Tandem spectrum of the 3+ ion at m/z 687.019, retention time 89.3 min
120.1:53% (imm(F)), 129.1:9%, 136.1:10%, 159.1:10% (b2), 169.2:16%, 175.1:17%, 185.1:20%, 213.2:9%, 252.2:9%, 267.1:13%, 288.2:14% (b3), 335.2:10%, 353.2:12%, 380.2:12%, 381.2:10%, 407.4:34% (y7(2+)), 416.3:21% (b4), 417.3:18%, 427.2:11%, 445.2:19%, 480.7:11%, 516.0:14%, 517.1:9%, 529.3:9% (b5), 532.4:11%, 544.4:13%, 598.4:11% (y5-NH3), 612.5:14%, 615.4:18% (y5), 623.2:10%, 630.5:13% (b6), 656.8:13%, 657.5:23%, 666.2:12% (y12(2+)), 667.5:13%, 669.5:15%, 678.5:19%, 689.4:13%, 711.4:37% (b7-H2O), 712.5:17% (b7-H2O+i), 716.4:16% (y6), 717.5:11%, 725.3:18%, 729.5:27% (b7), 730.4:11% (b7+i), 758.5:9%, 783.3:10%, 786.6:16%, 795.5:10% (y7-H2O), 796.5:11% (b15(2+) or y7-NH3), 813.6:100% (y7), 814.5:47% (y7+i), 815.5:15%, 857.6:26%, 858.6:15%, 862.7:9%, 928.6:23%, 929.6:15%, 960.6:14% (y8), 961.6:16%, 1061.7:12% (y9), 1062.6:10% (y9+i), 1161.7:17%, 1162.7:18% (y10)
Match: TGEQLTVPATTFPTFSFSK (99%)
Elemental formula: C95H143N21O30
Calculated monoisotopic mass: 2058.0310 Da
Backbone bonds with an ion: 12 of 18
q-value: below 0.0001
Protein: Histone family DNA-binding protein (TGME49_227970, S8F1A0)
Observed mass: 2058.035 Da

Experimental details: This one is from Toxoplasma gondii. The protein sample was treated with trypsin for digestion. Instrument for these spectra: Orbitrap Eclipse. Fragment masses are of low resolution, good to about 0.5 m/z.